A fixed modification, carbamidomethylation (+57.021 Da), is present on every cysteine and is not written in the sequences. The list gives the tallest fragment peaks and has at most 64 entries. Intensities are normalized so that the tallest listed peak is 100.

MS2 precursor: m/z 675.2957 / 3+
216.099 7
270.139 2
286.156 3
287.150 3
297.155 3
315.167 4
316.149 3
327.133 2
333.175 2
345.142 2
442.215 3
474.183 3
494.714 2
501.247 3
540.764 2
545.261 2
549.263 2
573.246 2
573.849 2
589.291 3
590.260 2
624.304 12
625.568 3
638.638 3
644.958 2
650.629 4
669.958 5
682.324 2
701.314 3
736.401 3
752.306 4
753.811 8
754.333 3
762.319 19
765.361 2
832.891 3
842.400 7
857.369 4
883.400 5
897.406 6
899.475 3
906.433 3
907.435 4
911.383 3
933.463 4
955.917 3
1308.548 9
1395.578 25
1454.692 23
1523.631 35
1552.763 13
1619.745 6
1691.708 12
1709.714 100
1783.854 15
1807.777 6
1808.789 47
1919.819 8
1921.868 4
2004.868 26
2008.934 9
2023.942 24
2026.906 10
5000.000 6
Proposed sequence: NTVWQSGGCHSWYQDAK, secure
Molecular formula: C88H122N26O28S; Theoretical neutral mass: 2022.8643 Da; Mass error: +0.5 ppm; Matched intensity: 54%; Bonds covered: 8 of 16; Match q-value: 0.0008; Measured neutral mass: 2022.865 Da; Order taken from the database: N1-T2, G7-H10, S11-W12, Y13-Q14, D15-K17
Identified fragments: b2 216.10, internal VW 286.16, b3-H2O 297.16, b3 315.17, y3-NH3 316.15, y3 333.18, b4 501.25, y5 624.30, y13-NH3++ 753.81, y13++ 762.32, y7 897.41, y11 1308.55, y12 1395.58, y13 1523.63, b14 1691.71, y14 1709.71, y15 1808.79

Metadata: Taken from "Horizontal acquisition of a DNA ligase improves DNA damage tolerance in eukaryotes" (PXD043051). The biological source of the sample is Adineta vaga. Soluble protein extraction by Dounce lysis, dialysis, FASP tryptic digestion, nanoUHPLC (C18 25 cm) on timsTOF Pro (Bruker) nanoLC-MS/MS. Experimental condition: material: whole animal soluble protein extract. Proteolysis was carried out with trypsin. Spectra from timsTOF Pro.